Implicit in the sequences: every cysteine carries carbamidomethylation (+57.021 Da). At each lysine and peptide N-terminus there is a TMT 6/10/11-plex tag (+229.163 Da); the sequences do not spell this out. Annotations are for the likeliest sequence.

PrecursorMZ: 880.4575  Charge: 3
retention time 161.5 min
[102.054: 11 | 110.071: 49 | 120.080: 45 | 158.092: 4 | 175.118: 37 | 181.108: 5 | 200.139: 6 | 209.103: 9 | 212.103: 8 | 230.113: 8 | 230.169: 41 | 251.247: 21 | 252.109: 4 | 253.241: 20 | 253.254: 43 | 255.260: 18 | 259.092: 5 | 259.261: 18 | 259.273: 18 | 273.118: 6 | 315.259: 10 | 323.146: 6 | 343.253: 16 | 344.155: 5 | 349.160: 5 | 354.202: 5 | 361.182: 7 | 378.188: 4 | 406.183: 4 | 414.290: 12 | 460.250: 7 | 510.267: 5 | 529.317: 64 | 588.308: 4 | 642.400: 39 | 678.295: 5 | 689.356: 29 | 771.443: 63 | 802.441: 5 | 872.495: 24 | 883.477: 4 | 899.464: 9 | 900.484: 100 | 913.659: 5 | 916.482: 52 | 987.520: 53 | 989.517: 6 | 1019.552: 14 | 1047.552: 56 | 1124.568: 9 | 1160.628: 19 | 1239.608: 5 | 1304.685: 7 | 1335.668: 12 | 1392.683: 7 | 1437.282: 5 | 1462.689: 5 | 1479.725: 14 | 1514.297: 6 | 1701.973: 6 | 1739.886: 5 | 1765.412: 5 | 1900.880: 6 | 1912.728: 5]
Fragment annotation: imm. E = 102.054, imm. H = 110.071, imm. F = 120.080, y(1)-NH3 = 158.092, y(1) = 175.118, int(HA-CO) = 181.108, int(HA) = 209.103, int(PN) = 212.103, int(TQ) = 230.113, cleaved tag = 230.169, int(NH) = 252.109, int(EE) = 259.092, y(2)-NH3 = 273.118, a(1) = 315.259, int(NHA) = 323.146, b(1) = 343.253, y(3)-NH3 = 344.155, int(PNH) = 349.160, y(3) = 361.182, int(GPNH) = 406.183, b(2) = 414.290, y(4) = 460.250, b(3) = 529.317, y(5) = 588.308, b(4) = 642.400, y(6) = 689.356, b(5) = 771.443, y(7) = 802.441, a(6) = 872.495, b(6) = 900.484, y(8) = 916.482, y(9) = 987.520, a(7) = 1019.552, b(7) = 1047.552, y(10) = 1124.568, b(8) = 1160.628, b(10) = 1304.685, y(12) = 1335.668, y(13) = 1392.683, y(14)-NH3 = 1462.689, y(14) = 1479.725, y(16) = 1739.886
First choice: LADLEEFISGPNHANITQVADR
Posterior probability: 99%
Close rivals: none
Precursor error: -1.8 ppm; Cleavages seen: 19 of 21; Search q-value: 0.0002; From protein: Clathrin heavy chain (MGAL_10B026917, A0A8B6GYC9); Position in protein: 1189-1210; Organism: Mytilus galloprovincialis; Stretches of unproven order: P11-N12, A20-D21

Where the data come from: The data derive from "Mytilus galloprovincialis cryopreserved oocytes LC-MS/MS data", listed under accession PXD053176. This one is from Mytilus galloprovincialis. Conditions of this sample: material: oocytes; multiplexed conditions: seawater control, DMSO 1.5 M, ethylene glycol 1.5 M, each cryoprotectant with flash freezing or monitored slow freezing; fraction: 5. Protease used: trypsin. The mass spectrometer was LTQ Orbitrap Elite.